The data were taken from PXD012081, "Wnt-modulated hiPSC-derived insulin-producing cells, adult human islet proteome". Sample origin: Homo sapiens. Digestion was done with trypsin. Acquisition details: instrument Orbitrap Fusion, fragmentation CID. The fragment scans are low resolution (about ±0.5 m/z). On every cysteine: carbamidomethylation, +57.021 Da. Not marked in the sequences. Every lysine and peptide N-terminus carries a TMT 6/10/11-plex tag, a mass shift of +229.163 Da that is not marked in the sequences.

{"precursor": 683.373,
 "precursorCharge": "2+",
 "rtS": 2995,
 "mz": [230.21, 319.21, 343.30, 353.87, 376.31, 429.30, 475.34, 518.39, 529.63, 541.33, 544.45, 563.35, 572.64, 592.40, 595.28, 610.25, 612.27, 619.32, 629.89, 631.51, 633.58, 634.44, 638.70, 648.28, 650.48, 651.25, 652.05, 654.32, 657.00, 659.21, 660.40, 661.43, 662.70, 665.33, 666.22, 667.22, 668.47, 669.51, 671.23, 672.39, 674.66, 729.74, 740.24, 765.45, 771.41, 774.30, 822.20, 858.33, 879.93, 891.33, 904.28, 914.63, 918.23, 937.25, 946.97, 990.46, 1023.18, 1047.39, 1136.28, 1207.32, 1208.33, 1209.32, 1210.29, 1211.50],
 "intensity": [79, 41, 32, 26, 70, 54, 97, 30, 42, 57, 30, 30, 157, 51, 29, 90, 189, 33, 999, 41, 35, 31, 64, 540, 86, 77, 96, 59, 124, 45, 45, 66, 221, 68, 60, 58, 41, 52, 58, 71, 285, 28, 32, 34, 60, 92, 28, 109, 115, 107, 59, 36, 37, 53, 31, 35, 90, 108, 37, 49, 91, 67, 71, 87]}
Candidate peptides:
1. ISNINFEGSR [0.90]
PTMs: only the fixed ones
Elemental formula: C56[13C]4H97N16[15N]O19
Theoretical neutral mass: 1364.7251 Da
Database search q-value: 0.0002
Taxon: Homo sapiens
Measured neutral mass: 1364.731 Da
Explained peaks:
657.00  b4
1047.39  b7
1023.18  y9
771.41  b5
822.20  y7